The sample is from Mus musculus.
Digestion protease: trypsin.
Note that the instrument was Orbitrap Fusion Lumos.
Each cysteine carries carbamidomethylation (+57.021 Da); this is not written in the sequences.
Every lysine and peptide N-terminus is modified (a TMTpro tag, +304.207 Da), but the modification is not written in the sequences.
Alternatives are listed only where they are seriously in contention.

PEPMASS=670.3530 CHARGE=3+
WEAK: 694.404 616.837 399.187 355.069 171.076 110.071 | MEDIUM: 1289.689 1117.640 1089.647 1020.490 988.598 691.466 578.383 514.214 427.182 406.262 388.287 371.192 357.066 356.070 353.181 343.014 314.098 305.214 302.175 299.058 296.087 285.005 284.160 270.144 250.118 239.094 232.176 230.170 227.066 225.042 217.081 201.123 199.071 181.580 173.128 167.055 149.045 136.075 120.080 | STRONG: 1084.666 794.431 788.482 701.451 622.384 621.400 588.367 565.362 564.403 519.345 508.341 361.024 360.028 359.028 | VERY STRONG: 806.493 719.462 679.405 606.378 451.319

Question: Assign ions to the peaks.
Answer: 451.319 is y1, 508.341 is y2, 565.362 is y3, 622.384 is y4, 679.405 is y5, 794.431 is y6, 406.262 is b1, 519.345 is b2, 606.378 is b3, 719.462 is b4, 806.493 is b5, 588.367 is b3-H2O, 701.451 is b4-H2O, 788.482 is b5-H2O, 988.598 is b7-H3PO4, 1117.640 is b8-H3PO4, 1289.689 is b10-H3PO4, 578.383 is a3, 691.466 is a4, 173.128 is internal LS-CO, 201.123 is internal LS, 305.214 is cleaved tag

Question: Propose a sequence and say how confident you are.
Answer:
  TLSISLS[+79.9663]EDGGGGK [secure]